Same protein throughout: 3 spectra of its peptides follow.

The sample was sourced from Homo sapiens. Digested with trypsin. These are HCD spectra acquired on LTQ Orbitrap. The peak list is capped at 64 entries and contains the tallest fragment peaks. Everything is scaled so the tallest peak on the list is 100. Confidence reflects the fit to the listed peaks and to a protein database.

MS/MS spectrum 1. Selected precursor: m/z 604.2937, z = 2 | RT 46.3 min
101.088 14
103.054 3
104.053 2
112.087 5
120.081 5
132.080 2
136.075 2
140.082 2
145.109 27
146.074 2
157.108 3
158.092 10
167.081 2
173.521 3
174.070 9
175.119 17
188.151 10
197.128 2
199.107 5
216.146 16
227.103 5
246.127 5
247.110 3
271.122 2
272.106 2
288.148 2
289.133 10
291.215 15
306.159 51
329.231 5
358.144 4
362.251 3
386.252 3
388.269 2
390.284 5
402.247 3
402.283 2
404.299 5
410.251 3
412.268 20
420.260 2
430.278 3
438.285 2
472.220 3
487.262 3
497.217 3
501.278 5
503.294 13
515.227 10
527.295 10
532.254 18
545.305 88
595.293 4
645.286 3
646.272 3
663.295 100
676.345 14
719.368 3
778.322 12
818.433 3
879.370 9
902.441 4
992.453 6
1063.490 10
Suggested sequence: (itraq4)-ALTDMPQ(deam)MR - good
Matched peaks: 104.053 Imm-M, 112.087 Imm-R-NH3, 145.109 cleaved tag, 157.108 y1-H2O, 158.092 y1-NH3, 175.119 y1, 188.151 a1, 199.107 int PQ(deam)-CO, 216.146 b1, 227.103 int PQ(deam), 288.148 y2-H2O, 289.133 y2-NH3, 306.159 y2, 329.231 b2, 358.144 int MPQ(deam), 402.283 a3, 412.268 b3-H2O, 430.278 b3, 515.227 y4-NH3, 527.295 b4-H2O, 532.254 y4, 545.305 b4, 595.293 precursor-H2O^2+, 646.272 y5-NH3, 663.295 y5, 676.345 b5, 778.322 y6, 879.370 y7, 902.441 b7, 992.453 y8

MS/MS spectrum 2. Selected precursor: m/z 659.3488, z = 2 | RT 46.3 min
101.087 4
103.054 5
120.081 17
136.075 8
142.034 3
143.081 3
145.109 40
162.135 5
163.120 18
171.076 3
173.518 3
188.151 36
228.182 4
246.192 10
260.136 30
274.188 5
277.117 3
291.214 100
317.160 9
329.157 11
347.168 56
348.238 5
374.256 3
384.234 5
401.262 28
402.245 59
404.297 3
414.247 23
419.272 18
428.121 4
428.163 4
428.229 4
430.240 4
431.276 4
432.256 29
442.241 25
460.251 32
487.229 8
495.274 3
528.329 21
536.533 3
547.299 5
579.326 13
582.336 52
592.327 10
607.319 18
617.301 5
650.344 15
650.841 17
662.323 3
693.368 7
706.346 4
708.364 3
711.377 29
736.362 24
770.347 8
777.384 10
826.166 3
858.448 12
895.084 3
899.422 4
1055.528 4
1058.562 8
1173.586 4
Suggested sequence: (itraq4)-N(deam)SLFEYQK(itraq4) - firm
Matched peaks: 120.081 Imm-F, 136.075 Imm-Y, 145.109 cleaved tag, 260.136 b1, 274.188 y1-NH3, 277.117 int FE, 291.214 y1, 329.157 b2-H2O, 347.168 b2, 401.262 y2-H2O, 402.245 y2-NH3, 419.272 y2, 432.256 a3, 442.241 b3-H2O, 460.251 b3, 579.326 a4, 582.336 y3, 607.319 b4, 650.344 precursor-H2O^2+, 650.841 precursor-NH3^2+, 693.368 y4-H2O, 708.364 a5, 711.377 y4, 736.362 b5, 858.448 y5, 899.422 b6, 1058.562 y7

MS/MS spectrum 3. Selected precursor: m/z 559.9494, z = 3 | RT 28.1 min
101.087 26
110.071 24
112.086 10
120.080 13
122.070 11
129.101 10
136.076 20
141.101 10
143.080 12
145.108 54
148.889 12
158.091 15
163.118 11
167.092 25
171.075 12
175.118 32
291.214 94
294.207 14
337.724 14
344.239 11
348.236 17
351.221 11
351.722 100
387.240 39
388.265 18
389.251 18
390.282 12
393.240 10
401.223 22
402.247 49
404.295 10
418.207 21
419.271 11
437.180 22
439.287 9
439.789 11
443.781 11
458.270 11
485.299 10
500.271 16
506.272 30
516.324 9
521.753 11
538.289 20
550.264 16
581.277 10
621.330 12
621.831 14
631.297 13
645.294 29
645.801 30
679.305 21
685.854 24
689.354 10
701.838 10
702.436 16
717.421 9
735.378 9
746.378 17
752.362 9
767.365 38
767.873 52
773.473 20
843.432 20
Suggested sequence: (itraq4)-M(diox)ELERPGGNEITR - good
Matched peaks: 112.086 Imm-R-NH3, 145.108 cleaved tag, 158.091 y1-NH3, 175.118 y1, 389.251 y3, 418.207 b5^2+, 437.180 b2, 500.271 y9^2+, 550.264 b3, 621.330 y11^2+, 621.831 y11^2+ M+1, 645.294 b10^2+, 645.801 b10^2+ M+1, 679.305 b4, 685.854 y12^2+, 689.354 y6, 701.838 b11^2+, 746.378 y7, 752.362 b12^2+, 843.432 y8

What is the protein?
Fibrinogen alpha chain (FGA, P02671).

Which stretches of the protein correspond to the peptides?
NSLFEYQK (90-97), ALTDMPQMR (250-258), MELERPGGNEITR (259-271).

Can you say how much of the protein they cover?
They cover 30 of 866 residues (3%).